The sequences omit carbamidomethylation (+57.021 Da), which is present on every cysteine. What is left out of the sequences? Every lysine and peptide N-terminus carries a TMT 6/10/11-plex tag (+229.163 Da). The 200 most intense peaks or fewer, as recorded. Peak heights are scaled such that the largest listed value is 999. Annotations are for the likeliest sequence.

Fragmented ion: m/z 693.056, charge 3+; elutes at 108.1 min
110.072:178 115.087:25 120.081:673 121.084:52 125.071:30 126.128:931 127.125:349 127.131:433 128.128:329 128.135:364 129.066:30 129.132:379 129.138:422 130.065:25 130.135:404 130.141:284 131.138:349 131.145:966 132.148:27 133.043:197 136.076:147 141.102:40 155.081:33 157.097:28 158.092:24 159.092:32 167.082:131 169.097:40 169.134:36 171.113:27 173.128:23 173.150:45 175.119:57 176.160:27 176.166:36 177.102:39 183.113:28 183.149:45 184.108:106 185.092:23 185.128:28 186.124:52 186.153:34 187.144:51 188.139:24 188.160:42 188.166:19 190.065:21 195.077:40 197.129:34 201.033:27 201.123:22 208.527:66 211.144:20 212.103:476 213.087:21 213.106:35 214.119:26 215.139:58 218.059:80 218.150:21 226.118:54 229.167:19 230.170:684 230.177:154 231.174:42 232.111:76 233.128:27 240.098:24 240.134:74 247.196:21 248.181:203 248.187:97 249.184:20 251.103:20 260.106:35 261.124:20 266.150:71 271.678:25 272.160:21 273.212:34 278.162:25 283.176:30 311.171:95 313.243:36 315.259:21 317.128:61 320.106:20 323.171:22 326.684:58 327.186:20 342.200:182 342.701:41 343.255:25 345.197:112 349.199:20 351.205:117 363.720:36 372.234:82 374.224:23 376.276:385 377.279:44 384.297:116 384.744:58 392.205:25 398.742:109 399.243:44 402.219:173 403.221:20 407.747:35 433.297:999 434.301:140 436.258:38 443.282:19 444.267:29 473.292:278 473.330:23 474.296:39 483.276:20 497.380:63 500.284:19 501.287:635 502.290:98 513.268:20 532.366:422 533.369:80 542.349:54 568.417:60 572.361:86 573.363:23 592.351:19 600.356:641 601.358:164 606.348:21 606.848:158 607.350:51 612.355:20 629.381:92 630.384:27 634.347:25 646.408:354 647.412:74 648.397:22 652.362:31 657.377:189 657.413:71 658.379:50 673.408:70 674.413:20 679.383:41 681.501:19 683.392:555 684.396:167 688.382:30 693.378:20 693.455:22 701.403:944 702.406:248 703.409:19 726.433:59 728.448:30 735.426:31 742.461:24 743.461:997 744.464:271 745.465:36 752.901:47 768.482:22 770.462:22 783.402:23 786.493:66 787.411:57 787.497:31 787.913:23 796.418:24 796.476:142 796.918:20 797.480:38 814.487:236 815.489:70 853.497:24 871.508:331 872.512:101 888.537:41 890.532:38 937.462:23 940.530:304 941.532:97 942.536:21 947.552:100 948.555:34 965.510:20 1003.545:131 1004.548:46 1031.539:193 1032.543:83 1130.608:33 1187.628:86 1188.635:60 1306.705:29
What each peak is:
| m/z | ion |
|---|---|
| 376.276 | y1 |
| 433.297 | y2 |
| 532.366 | y3 |
| 646.408 | y4 |
| 743.461 | y5 |
| 372.234 | y5++ |
| 890.532 | y6 |
| 947.552 | y7 |
| 345.197 | b1 |
| 402.219 | b2 |
| 501.287 | b3 |
| 600.356 | b4 |
| 701.403 | b5 |
| 814.487 | b6 |
| 871.508 | b7 |
| 1031.539 | b8 |
| 1130.608 | b9 |
| 1187.628 | b10 |
| 629.381 | y4-NH3 |
| 726.433 | y5-NH3 |
| 363.720 | y5-NH3++ |
| 483.276 | b3-H2O |
| 683.392 | b5-H2O |
| 796.476 | b6-H2O |
| 853.497 | b7-H2O |
| 374.224 | a2 |
| 473.292 | a3 |
| 572.361 | a4 |
| 673.408 | a5 |
| 786.493 | a6 |
| 1003.545 | a8 |
| 157.097 | internal GV |
| 171.113 | internal IG |
| 173.128 | internal VT-CO |
| 183.113 | internal VT-H2O |
| 184.108 | internal PN-CO |
| 186.124 | internal NV-CO |
| 187.144 | internal TI-CO |
| 190.065 | internal GC-CO |
| 197.129 | internal TI-H2O |
| 201.123 | internal VT |
| 212.103 | internal PN |
| 214.119 | internal NV |
| 215.139 | internal TI |
| 218.059 | internal GC |
| 232.111 | internal CV-CO |
| 260.106 | internal CV |
| 272.160 | internal TIG |
| 311.171 | internal PNV |
| 317.128 | internal GCV |
| 120.081 | F immonium |
| 133.043 | C(cam) immonium |
| 230.170 | whole tag |
| 126.128 | tag reporter |
| 127.125 | tag reporter |
| 127.131 | tag reporter |
| 128.128 | tag reporter |
| 128.135 | tag reporter |
| 129.132 | tag reporter |
| 129.138 | tag reporter |
| 130.135 | tag reporter |
| 130.141 | tag reporter |
| 131.138 | tag reporter |
| 131.145 | tag reporter |
| 121.084 | F immonium 13C |
| 132.148 | tag reporter 13C |
| 213.106 | internal PN 13C |
| 231.174 | whole tag 13C |
| 377.279 | y1 13C |
| 403.221 | b2 13C |
| 434.301 | y2 13C |
| 474.296 | a3 13C |
| 502.290 | b3 13C |
| 533.369 | y3 13C |
| 573.363 | a4 13C |
| 601.358 | b4 13C |
| 630.384 | y4-NH3 13C |
| 647.412 | y4 13C |
| 674.413 | a5 13C |
| 684.396 | b5-H2O 13C |
| 702.406 | b5 13C |
| 703.409 | b5 13C2 |
| 744.464 | y5 13C |
| 745.465 | y5 13C2 |
| 787.497 | a6 13C |
| 797.480 | b6-H2O 13C |
| 815.489 | b6 13C |
| 872.512 | b7 13C |
| 948.555 | y7 13C |
| 1004.548 | a8 13C |
| 1032.543 | b8 13C |
| 1188.635 | b10 13C |
Matches:
* DGVVTIGCVGFPNVGK: secure
Modifications: only the fixed ones
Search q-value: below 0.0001
Protein's organism: Homo sapiens
Observed mass: 2076.146 Da
Order not fixed by the main ion series: none

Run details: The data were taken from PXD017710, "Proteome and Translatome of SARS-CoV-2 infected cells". The material is from Homo sapiens. The protease here was trypsin. Mass spectrometer Q Exactive HF, fragmentation HCD.